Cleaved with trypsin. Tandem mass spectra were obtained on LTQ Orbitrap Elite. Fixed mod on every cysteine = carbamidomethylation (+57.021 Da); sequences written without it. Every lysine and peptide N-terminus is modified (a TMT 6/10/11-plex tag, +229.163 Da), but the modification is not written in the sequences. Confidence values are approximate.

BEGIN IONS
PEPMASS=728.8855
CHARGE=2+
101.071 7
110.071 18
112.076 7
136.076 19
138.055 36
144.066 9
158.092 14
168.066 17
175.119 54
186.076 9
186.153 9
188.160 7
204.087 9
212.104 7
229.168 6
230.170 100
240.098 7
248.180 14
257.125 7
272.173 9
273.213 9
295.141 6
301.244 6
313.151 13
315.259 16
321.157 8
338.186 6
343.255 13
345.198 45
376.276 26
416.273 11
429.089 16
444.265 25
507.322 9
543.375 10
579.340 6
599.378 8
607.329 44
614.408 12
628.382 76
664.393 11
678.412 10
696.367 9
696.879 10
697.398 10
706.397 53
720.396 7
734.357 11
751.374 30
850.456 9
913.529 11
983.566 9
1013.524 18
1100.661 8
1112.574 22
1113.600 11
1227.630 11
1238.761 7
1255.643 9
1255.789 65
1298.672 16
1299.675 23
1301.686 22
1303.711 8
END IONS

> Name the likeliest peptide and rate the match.
DVYVPNTTYR
How sure: 0.99
Competing matches: none close

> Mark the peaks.
| m/z | ion |
|---|---|
| 230.17 | whole tag |
| 175.12 | y1 |
| 706.40 | b4 |
| 345.20 | b1 |
| 607.33 | b3 |
| 751.37 | y6 |
| 444.27 | b2 |
| 1112.57 | y9 |
| 136.08 | Y immonium |
| 158.09 | y1-17 |
| 313.15 | internal PNT |
| 416.27 | a2 |
| 321.16 | y2-17 |
| 295.14 | internal PNT-18 |
| 338.19 | y2 |
| 579.34 | a3 |

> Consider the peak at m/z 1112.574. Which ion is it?
m/z 1112.574 represents y9, namely the last 9 residues (VYVPNTTYR), charge 1+.

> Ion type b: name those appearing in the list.
b1, b2, b3 and b4.

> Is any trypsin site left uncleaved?
No site was missed.

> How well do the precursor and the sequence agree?
With a calculated m/z of 728.8853, the error comes to +0.2 ppm.